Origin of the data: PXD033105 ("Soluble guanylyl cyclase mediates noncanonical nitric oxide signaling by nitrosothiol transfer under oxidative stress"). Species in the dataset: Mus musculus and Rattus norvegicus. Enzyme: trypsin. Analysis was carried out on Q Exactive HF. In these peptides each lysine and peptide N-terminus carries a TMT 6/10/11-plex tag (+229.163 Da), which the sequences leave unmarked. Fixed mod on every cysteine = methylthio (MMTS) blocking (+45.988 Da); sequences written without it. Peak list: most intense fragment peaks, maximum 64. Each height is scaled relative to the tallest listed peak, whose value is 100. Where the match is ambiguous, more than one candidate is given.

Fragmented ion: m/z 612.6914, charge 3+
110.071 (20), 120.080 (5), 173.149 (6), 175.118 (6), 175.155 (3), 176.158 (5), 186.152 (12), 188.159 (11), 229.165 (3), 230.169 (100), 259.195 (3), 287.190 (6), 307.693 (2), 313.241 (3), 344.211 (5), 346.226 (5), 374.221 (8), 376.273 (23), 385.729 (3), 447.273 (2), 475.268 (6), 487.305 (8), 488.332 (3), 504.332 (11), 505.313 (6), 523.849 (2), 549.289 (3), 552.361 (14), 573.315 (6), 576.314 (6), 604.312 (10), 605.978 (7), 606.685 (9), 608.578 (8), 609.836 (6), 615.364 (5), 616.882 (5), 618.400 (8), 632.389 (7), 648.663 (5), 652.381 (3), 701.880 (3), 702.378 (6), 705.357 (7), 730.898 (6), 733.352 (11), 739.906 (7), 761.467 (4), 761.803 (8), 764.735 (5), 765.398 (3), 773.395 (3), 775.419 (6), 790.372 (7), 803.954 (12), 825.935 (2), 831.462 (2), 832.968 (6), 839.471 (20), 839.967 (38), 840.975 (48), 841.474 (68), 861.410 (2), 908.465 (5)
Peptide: GSTEEGAKLEK
Reliability: 99%
Next best: n/a
Mods: only the fixed ones
Molecular formula: C71[13C]12H141N16[15N]3O26
Calculated monoisotopic mass: 1835.0609 Da
Precursor error: -4.6 ppm
Explained intensity: 42%
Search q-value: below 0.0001
Order not fixed by the main ion series: none
Interpreted peaks:
110.071 20 n/a
120.080 5 n/a
173.149 6 n/a
175.118 6 n/a
175.155 3 n/a
176.158 5 n/a
186.152 12 n/a
188.159 11 n/a
229.165 3 n/a
230.169 100 whole tag
259.195 3 a1
287.190 6 b1
307.693 2 n/a
313.241 3 n/a
344.211 5 n/a
346.226 5 a2
374.221 8 b2
376.273 23 y1
385.729 3 n/a
447.273 2 a3
475.268 6 b3
487.305 8 y2-H2O
488.332 3 y4²⁺
504.332 11 n/a
505.313 6 y2
523.849 2 y5²⁺
549.289 3 n/a
552.361 14 y6²⁺
573.315 6 n/a
576.314 6 a4
604.312 10 b4
605.978 7 n/a
606.685 9 precursor-H2O³⁺
608.578 8 n/a
609.836 6 b8²⁺
615.364 5 EGAK internal
616.882 5 y7²⁺
618.400 8 y3
632.389 7 n/a
648.663 5 n/a
652.381 3 n/a
701.880 3 n/a
702.378 6 n/a
705.357 7 a5
730.898 6 b10²⁺
733.352 11 b5
739.906 7 n/a
761.467 4 n/a
761.803 8 n/a
764.735 5 n/a
765.398 3 n/a
773.395 3 n/a
775.419 6 n/a
790.372 7 b6
803.954 12 n/a
825.935 2 n/a
831.462 2 n/a
832.968 6 n/a
839.471 20 n/a
839.967 38 n/a
840.975 48 n/a
841.474 68 n/a
861.410 2 b7
908.465 5 n/a